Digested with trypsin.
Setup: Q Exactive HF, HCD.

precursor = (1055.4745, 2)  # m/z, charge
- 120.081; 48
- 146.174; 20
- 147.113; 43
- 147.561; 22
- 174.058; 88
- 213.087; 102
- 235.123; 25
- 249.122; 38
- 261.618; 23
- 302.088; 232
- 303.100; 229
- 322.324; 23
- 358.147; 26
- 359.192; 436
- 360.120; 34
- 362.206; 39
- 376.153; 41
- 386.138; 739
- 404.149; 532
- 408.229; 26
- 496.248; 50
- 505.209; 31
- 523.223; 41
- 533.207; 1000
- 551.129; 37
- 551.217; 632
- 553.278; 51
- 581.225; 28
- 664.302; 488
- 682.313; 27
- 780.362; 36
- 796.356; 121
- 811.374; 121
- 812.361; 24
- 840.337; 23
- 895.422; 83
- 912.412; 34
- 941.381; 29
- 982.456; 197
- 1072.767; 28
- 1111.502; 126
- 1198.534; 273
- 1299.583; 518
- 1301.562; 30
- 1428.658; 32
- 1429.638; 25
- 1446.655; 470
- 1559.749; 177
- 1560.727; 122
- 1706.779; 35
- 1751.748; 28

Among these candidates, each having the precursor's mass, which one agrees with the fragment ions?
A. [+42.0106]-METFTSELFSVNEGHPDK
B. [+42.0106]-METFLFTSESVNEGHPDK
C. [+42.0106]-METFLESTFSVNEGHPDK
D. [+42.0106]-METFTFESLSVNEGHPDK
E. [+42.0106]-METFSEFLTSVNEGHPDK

Option: B; peptide: [+42.0106]-METFLFTSESVNEGHPDK.

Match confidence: 99%
Assignments:
  533.21 b4-H2O
  386.14 b3-H2O
  551.22 b4
  404.15 b3
  1299.58 y12
  664.30 b5
  1446.66 y13
  359.19 y3
  1198.53 y11
  303.10 b2
  982.46 y9
  1559.75 y14
  1111.50 y10
  796.36 y7
  811.37 b6
  213.09 int. PD
  174.06 b1
  895.42 y8
  553.28 y5
  496.25 y4
  120.08 imm. F
  147.11 y1
  376.15 a3
  523.22 a4
  362.21 int. TFL
  249.12 int. TF
  780.36 y14²⁺
  1706.78 y15
  912.41 b7
  1428.66 b12
  1751.75 b15
  682.31 y6
  408.23 int. FLF
  1429.64 y13-NH3